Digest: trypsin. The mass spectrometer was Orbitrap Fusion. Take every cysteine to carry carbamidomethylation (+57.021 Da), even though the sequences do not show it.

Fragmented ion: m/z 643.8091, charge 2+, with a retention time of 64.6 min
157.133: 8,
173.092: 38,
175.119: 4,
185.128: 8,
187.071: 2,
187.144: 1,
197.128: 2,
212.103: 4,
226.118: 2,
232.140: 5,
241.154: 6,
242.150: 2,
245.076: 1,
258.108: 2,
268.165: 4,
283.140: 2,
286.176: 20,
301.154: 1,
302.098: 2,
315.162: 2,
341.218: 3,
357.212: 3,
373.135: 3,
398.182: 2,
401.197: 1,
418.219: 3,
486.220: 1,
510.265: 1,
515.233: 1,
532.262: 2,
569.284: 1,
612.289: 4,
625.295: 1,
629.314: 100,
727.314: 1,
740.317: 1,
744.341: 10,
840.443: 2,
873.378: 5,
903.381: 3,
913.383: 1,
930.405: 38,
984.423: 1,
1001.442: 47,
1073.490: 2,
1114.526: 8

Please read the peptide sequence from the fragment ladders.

The precursor at m/z 643.8091, charge 2+, has a neutral mass of 1285.604 Da.

y ions, from the C-terminus, starting at water plus a proton (19.018):
y1 175.119: +156.101 = R
y2 232.140: +57.021 = G
y3 418.219: +186.079 = W
y4 532.262: +114.043 = N
y5 629.314: +97.052 = P
y6 744.341: +115.027 = D
y7 873.378: +129.037 = E
y8 930.405: +57.027 = G
y9 1001.442: +71.037 = A
y10 1114.526: +113.084 = L/I
MH+ exceeds the last y ion by 172.08, corresponding to perhaps A + T (order unknown)

b ladder, read from the N-terminal end, beginning with a proton (1.007):
b2 173.092: +172.085 = perhaps A + T (order unknown)
b3 286.176: +113.084 = L/I
b4 357.212: +71.036 = A

These steps get as far as <172.085>LAGEDPNWGR, leaving the gaps open. L = Leu or Ile.

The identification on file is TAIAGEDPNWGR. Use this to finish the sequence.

TA weighs 172.085, for the gap of 172.085.
Its calculated mass is 1285.605 Da, and the precursor gives 1285.604.

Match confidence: 99%
Annotation: 157.13: internal AI-CO, 173.09: b2, 175.12: y1, 185.13: internal AI, 187.07: internal GE, 212.10: internal PN, 232.14: y2, 242.15: internal IAG, 245.08: internal ED, 258.11: internal AGE, 268.17: b3-H2O, 286.18: b3, 302.10: internal GED, 357.21: b4, 373.14: internal AGED, 398.18: internal PNW, 401.20: y3-NH3, 418.22: y3, 515.23: y4-NH3, 532.26: y4, 612.29: y5-NH3, 629.31: y5, 727.31: y6-NH3, 744.34: y6, 873.38: y7, 913.38: y8-NH3, 930.41: y8, 984.42: y9-NH3, 1001.44: y9, 1114.53: y10
Apparently also in the isolation window: ITAVYDDATYR (2+, m/z 644.31): 510.27: y4, 625.30: y5, 740.32: y6, 903.38: y7, 1073.49: y9